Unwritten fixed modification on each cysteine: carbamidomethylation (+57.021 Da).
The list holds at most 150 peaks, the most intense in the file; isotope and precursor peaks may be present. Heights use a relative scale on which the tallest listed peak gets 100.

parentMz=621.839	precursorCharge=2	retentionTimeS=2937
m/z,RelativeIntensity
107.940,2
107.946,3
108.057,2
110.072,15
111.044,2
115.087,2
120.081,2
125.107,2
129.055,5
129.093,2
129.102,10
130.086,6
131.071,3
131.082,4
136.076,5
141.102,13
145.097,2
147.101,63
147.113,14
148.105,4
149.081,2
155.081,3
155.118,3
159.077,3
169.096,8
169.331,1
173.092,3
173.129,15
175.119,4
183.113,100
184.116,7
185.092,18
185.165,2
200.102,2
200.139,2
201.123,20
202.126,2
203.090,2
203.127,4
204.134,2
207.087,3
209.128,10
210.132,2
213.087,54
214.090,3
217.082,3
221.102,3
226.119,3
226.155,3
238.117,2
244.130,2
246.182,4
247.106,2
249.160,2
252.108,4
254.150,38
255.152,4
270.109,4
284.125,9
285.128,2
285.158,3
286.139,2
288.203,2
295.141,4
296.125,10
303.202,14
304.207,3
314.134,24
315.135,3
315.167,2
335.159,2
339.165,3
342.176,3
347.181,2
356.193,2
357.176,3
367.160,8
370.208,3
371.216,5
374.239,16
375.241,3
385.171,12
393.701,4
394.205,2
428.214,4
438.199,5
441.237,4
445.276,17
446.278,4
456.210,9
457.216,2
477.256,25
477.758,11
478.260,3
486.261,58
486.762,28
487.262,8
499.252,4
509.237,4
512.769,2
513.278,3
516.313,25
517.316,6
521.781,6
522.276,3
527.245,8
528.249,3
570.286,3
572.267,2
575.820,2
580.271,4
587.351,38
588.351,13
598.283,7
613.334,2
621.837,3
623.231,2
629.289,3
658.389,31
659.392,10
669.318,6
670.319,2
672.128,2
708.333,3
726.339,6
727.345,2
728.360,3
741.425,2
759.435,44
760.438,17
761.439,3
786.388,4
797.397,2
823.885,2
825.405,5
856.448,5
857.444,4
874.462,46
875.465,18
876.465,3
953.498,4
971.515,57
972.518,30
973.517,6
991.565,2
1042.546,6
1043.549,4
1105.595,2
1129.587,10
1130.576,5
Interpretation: LSAPDTAAAAAGVK [0.99]
Modified residues: none
Matched intensity: 77%
Bond coverage: 13 of 13
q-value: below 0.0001
Organism: Chlamydomonas reinhardtii
Precursor neutral mass: 1241.663 Da
Stretches of unproven order: none
Ions assigned:
y_1-H2O+	129.102
y_1-NH3+	130.086
internal SA-CO	131.082
internal AP-CO	141.102
internal TA-CO	145.097
y_1+	147.113
internal TA-H2O	155.081
internal SA	159.077
internal AP	169.096
internal TA	173.092
a_2+	173.129
b_2-H2O+	183.113
b_2-H2O+ isotope	184.116
internal PD-CO	185.092
internal AAG	200.102
b_2+	201.123
b_2+ isotope	202.126
internal PD	213.087
internal PD isotope	214.090
internal DT	217.082
internal TAA-H2O	226.119
internal TAA	244.130
y_2+	246.182
b_3-H2O+	254.150
b_3-H2O+ isotope	255.152
internal APD	284.125
internal APD isotope	285.128
internal AAAA	285.158
internal PDT-H2O	296.125
y_3+	303.202
y_3+ isotope	304.207
internal PDT	314.134
internal PDT isotope	315.135
internal TAAA	315.167
y_9-H2O++	371.216
y_4+	374.239
y_4+ isotope	375.241
internal APDT	385.171
y_5+	445.276
y_5+ isotope	446.278
internal PDTAA	456.210
internal PDTAA isotope	457.216
y_11-H2O++	477.256
y_11-H2O++ isotope	477.758
y_11-H2O++ 2nd isotope	478.260
y_11++	486.261
y_11++ isotope	486.762
y_11++ 2nd isotope	487.262
y_12-H2O++	512.769
y_6+	516.313
y_6+ isotope	517.316
y_12++	521.781
internal PDTAAA	527.245
internal PDTAAA isotope	528.249
y_7+	587.351
y_7+ isotope	588.351
p++	621.837
y_8+	658.389
y_8+ isotope	659.392
y_9-H2O+	741.425
y_9+	759.435
y_9+ isotope	760.438
y_9+ 2nd isotope	761.439
y_10-H2O+	856.448
y_10-H2O+ isotope	857.444
y_10+	874.462
y_10+ isotope	875.465
y_10+ 2nd isotope	876.465
y_11-H2O+	953.498
y_11+	971.515
y_11+ isotope	972.518
y_11+ 2nd isotope	973.517
y_12+	1042.546
y_12+ isotope	1043.549
y_13+	1129.587

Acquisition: This sample is of Chlamydomonas reinhardtii origin. Digestion was done with trypsin. Instrument used: Q Exactive HF. Fragmentation used: HCD.